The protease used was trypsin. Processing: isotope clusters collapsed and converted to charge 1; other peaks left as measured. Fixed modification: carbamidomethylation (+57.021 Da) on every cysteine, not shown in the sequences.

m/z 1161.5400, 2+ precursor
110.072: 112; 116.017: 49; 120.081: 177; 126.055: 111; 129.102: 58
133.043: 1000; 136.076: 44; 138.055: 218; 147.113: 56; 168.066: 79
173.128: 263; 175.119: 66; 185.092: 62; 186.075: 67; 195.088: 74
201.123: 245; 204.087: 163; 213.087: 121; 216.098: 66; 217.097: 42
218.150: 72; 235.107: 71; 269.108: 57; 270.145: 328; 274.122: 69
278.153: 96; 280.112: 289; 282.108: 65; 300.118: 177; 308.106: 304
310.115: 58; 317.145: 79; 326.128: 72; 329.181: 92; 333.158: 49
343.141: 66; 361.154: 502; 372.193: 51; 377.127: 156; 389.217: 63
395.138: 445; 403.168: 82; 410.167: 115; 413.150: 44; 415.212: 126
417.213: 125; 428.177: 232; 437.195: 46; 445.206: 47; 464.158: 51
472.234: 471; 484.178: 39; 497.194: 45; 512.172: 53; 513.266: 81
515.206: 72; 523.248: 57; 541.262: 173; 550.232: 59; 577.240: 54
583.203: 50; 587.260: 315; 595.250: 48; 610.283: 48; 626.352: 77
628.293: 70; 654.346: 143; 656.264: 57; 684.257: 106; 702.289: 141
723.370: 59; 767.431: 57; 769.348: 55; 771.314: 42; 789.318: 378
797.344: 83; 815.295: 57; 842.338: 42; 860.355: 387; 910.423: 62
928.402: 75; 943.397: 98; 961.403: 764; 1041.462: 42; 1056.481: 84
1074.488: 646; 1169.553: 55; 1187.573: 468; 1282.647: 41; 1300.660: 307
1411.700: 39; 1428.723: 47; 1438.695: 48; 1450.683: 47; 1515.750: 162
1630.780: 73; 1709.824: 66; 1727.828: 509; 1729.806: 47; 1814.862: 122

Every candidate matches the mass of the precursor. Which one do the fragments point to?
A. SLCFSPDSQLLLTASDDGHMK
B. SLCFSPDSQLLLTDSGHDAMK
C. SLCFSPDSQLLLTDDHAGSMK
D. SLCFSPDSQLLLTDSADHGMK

Select A (SLCFSPDSQLLLTASDDGHMK). Matched fragment ions of the b and y series: 20 for A, 15 for B, 15 for C and 17 for D.

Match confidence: confident
Labelled peaks:
ion	m/z
y1	147.113
y2	278.153
y3	415.212
y4	472.234
y5	587.260
y6	702.289
y7	789.318
y8	860.355
y9	961.403
y10	1074.488
y11	1187.573
y12	1300.660
y13	1428.723
y14	1515.750
y15	1630.780
y16	1727.828
y17	1814.862
b2	201.123
b3	361.154
b5	595.250
y1-H2O	129.102
y7-H2O	771.314
y9-H2O	943.397
y10-H2O	1056.481
y11-H2O	1169.553
y12-H2O	1282.647
y13-NH3	1411.700
y16-H2O	1709.824
b3-H2O	343.141
b5-H2O	577.240
a2	173.128
a3	333.158
internal SP	185.092
internal GH	195.088
internal PD	213.087
internal SQ	216.098
internal FS-H2O	217.097
internal FS	235.107
internal HM	269.108
internal LC	274.122
internal CF-CO	280.112
internal SPD-H2O	282.108
internal SPD	300.118
internal CF	308.106
internal DGH	310.115
internal GHM	326.128
internal SQL	329.181
internal CFS-H2O	377.127
internal CFS	395.138
internal PDSQ	428.177
internal PDSQL	541.262
internal PDSQLL	654.346
immonium H	110.072
immonium F	120.081
immonium C(cam)	133.043